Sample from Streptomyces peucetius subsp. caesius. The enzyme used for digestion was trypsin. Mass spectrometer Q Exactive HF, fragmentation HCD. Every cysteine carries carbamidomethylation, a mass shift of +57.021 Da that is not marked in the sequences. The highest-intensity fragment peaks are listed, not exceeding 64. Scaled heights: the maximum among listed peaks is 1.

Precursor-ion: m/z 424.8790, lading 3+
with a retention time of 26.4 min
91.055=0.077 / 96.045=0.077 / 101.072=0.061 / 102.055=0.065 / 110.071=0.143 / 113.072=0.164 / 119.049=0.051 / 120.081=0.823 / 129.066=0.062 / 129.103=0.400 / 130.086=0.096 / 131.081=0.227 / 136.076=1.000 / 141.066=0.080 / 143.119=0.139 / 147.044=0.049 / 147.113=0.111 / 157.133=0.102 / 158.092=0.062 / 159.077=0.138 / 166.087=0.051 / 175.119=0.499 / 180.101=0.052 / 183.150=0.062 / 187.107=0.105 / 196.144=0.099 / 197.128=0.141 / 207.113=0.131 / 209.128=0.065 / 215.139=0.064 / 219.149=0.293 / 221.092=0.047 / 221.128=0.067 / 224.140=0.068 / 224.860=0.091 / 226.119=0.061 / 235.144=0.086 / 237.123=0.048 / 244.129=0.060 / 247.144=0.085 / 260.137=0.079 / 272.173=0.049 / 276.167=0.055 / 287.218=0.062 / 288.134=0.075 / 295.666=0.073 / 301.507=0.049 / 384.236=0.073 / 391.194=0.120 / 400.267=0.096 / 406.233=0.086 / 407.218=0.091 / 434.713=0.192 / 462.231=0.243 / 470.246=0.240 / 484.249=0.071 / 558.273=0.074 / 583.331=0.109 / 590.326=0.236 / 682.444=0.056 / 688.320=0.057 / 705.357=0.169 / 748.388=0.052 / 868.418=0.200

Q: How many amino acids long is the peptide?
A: Number of residues: 11.

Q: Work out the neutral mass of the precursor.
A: 1271.615 Da, which is the difference m/z − 1.00728 multiplied by 3.

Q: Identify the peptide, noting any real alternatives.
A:
1) GTFVYDKATDR	almost certain

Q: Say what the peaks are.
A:
- y1 +R, 175.119
- y3 +TD, 391.194
- y4 +A, 462.231
- y5 +K, 590.326
- y5^2, 295.666
- y6 +D, 705.357
- y7 +Y, 868.418
- y7^2, 434.713
- y8^2 +V, 484.249
- b2 +GT, 159.077
- y1-NH3, 158.092
- y6-NH3, 688.320
- b2-H2O, 141.066
- b3-H2O, 288.134
- a2, 131.081
- int FV-CO, 219.149
- int DK, 244.129
- int FV, 247.144
- F immonium, 120.081
- Y immonium, 136.076

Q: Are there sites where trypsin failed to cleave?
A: 1 missed, following K7.

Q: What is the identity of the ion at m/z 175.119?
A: m/z 175.119 is assigned as y1, that is, the last residue (R), charge 1+.

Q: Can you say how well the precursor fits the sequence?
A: Theoretical m/z 424.8788; mass error +0.4 ppm.